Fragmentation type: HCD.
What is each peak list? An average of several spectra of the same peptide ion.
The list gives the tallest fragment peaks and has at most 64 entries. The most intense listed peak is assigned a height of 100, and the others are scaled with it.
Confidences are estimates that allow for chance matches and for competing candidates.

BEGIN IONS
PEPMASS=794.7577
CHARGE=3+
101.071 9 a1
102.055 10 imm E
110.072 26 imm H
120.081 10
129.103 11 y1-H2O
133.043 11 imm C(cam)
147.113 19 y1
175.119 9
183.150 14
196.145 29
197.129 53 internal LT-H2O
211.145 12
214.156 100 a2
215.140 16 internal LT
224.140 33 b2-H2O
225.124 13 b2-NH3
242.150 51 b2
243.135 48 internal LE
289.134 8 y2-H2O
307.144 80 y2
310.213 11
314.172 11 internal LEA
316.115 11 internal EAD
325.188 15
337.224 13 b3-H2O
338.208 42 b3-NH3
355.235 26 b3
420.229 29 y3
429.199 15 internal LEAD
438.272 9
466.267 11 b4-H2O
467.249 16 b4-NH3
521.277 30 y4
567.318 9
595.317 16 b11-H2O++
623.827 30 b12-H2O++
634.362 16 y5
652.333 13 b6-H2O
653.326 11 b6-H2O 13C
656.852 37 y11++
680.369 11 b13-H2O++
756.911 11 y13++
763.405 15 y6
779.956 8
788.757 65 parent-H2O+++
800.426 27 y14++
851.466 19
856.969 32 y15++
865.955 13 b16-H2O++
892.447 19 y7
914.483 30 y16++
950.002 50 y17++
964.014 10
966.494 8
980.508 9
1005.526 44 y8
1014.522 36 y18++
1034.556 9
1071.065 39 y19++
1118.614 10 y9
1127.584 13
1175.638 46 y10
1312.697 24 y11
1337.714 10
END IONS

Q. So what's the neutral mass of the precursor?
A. The neutral mass is 2381.251 Da, from (m/z − 1.00728) × 3.

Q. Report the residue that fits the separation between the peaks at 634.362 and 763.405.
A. That is a gap of 129.043, so it matches glutamate (E) (residue mass 129.043).

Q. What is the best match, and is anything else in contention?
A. QLLEADISSLHGILEELTLC[Carbamidomethyl]K
How sure: confident
Not ruled out: -

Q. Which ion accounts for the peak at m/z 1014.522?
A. The annotation at m/z 1014.522 is y18++, which stands for the last 18 residues (EADISSLHGILEELTLCK), charge 2+.